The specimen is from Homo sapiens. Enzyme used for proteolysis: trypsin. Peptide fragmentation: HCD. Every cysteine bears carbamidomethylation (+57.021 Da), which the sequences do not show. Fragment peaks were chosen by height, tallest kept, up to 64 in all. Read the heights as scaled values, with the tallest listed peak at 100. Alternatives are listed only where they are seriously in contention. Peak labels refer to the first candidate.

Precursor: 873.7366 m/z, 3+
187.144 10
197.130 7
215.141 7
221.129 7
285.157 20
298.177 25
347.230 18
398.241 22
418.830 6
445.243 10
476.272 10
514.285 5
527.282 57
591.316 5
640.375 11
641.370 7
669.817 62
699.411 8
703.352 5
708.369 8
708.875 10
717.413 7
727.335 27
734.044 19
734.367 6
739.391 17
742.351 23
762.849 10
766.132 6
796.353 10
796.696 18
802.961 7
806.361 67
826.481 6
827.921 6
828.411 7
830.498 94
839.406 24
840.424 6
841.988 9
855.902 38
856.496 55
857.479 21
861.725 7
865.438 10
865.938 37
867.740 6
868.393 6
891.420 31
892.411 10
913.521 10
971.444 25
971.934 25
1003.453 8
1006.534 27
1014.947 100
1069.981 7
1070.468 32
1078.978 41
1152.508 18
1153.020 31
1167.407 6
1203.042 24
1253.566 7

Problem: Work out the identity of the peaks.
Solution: 187.144 [a2], 197.130 [b2-H2O], 215.141 [b2], 298.177 [b3-H2O], 445.243 [b4-H2O], 591.316 [b5], 669.817 [y12++], 727.335 [y13++], 762.849 [y14++], 806.361 [y15++], 855.902 [y16++], 867.740 [parent-H2O+++], 891.420 [y17++], 971.444 [y18++], 1014.947 [y19++], 1069.981 [y20-H2O++], 1070.468 [y20-NH3++], 1078.978 [y20++], 1152.508 [y21++], 1203.042 [y22++], 1253.566 [y23++]

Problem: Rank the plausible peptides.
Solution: ITTFQSCAVSAN(+0.98)SCGGDDRFLVGR - 0.99

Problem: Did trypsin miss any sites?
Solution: 1 left uncut: after R19.